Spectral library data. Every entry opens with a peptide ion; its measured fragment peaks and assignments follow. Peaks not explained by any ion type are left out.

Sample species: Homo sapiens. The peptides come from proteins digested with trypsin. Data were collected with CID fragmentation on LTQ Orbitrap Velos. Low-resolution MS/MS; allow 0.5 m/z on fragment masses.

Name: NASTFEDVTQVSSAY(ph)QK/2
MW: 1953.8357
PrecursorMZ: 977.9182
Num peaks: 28
518.2 20 y3
589.2 13 y4
676.3 24 y5
677.2 6 y5 M+1
745.4 9 y6-H2O
748.4 6 b7-NH3
763.2 100 y6
764.3 48 y6 M+1
765.3 18 b7
766.2 7 b7 M+1
862.4 22 y7
863.4 10 y7 M+1
864.4 18 b8
865.2 8 b8 M+1
947.5 14 b9-H2O
1091.3 54 y9
1092.4 32 y9 M+1
1190.5 27 y10
1191.7 6 y10 M+1
1192.5 28 b11
1279.5 6 b12
1305.4 19 y11
1306.5 10 y11 M+1
1366.6 6 b13
1419.7 9 b14-H2O
1420.6 12 b14-NH3
1437.7 13 b14
1438.6 6 b14 M+1
Certainty: confident

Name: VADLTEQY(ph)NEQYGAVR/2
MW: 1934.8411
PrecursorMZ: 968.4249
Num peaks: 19
371.3 20 a4
402.3 76 y4
500.2 20 b5
565.3 59 y5
566.3 24 y5 M+1
629.3 26 b6
693.7 69 y6
757.5 34 b7
822.5 29 y7
826.2 31 y13++
883.4 33 y14++
936.3 60 y8
1179.5 100 y9
1180.4 79 y9 M+1
1354.6 21 b11-NH3
1418.6 25 y11-H2O
1534.5 29 b12
1662.5 28 b14
1744.7 23 b15-NH3
Certainty: confident

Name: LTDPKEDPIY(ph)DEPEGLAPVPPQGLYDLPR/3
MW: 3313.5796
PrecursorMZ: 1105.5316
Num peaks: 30
385.4 6 y3
578.6 77 y10++
663.6 4 y5
676.8 13 y12++
712.0 7 y13++
782.7 4 b7-NH3
799.7 4 b7
833.6 9 y7
890.6 6 b15++
910.4 9 y17++
947.3 15 b16++
973.8 20 b17-H2O++
982.8 42 b17++
1009.6 5 b9
1058.7 9 y9
1059.7 6 y9 M+1
1071.9 10 b19-H2O++
1155.8 100 y10
1156.8 62 y10 M+1
1254.9 5 y11
1270.2 15 b23++
1351.9 90 y12
1352.9 66 y12 M+1
1423.0 15 y13
1424.0 11 y13 M+1
1496.8 8 b12
1497.8 6 b12 M+1
1893.1 5 b16
1964.1 8 b17
1965.1 9 b17 M+1
Certainty: confident